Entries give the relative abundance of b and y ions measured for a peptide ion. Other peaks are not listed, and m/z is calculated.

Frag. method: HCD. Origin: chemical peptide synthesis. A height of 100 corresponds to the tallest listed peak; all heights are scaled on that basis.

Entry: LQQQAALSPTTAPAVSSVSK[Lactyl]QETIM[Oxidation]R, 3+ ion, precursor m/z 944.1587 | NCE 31
175.119 <100%> y1
242.150 <39%> b2
322.154 <15%> y2
370.208 <8%> b3
397.197 <12%> y6(2+)
435.238 <30%> y3
536.286 <67%> y4
569.304 <5%> b5
590.306 <3%> y9(2+)
640.341 <17%> b6
665.329 <32%> y5
677.338 <23%> y11(2+)
726.872 <26%> y12(2+)
753.425 <55%> b7
793.387 <22%> y6
810.917 <23%> y14(2+)
840.457 <21%> b8
846.435 <33%> y15(2+)
993.503 <31%> y7
1039.525 <25%> y19(2+)
1080.535 <83%> y8
1179.604 <54%> y9
1210.643 <16%> b12
1266.636 <11%> y10
1353.668 <69%> y11
1378.733 <24%> b14
1523.773 <20%> y13
1620.826 <21%> y14

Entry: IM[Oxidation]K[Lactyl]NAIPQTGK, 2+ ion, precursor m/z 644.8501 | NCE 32
147.113 <17%> y1
204.134 <16%> y2
261.127 <7%> b2
305.182 <21%> y3
380.207 <3%> b6(2+)
433.241 <4%> y4
461.243 <8%> b3
514.790 <1%> y9(2+)
530.293 <100%> y5
575.286 <4%> b4
643.377 <8%> y6
646.323 <21%> b5
714.414 <8%> y7
759.407 <10%> b6
828.457 <16%> y8
856.460 <1%> b7
984.518 <1%> b8
1028.573 <23%> y9

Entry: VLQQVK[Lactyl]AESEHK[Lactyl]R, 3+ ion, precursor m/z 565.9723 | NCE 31
175.119 <100%> y1
213.160 <19%> b2
256.651 <1%> y3(2+)
341.218 <4%> b3
364.688 <3%> y5(2+)
375.235 <7%> y2
384.734 <1%> b6(2+)
420.253 <1%> b7(2+)
429.209 <9%> y6(2+)
464.728 <8%> y7(2+)
469.277 <3%> b4
512.294 <7%> y3
564.786 <23%> y8(2+)
568.345 <2%> b5
614.320 <21%> y9(2+)
641.337 <6%> y4
678.349 <18%> y10(2+)
728.369 <17%> y5
768.461 <1%> b6
798.921 <9%> y12(2+)
857.411 <15%> y6
928.448 <22%> y7
1128.564 <9%> y8
1227.633 <8%> y9
1355.691 <2%> y10

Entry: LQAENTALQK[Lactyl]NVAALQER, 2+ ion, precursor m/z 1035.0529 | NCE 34
175.119 <34%> y1
242.150 <63%> b2
304.162 <13%> y2
313.187 <31%> b3
432.220 <33%> y3
442.230 <8%> b4
545.304 <38%> y4
616.341 <49%> y5
657.320 <8%> b6
687.378 <73%> y6
728.357 <6%> b7
786.447 <27%> y7
841.441 <4%> b8
883.476 <5%> b16(2+)
900.490 <75%> y8
1100.606 <85%> y9
1228.664 <97%> y10
1341.749 <100%> y11
1412.786 <77%> y12
1513.833 <35%> y13
1627.876 <33%> y14
1756.919 <10%> y15
1827.956 <21%> y16